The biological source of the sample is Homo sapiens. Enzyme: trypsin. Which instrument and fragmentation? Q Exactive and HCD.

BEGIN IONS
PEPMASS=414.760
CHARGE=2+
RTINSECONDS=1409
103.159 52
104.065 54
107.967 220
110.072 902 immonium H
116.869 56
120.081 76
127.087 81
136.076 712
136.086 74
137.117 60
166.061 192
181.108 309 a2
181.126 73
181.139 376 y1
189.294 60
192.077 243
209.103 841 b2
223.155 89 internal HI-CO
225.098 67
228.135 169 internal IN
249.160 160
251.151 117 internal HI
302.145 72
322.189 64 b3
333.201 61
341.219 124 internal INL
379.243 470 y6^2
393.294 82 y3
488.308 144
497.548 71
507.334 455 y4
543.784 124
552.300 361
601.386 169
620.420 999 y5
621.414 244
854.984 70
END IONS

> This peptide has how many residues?
Peptide length = 7 residues.

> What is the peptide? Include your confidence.
AHINLVR(+6) 99%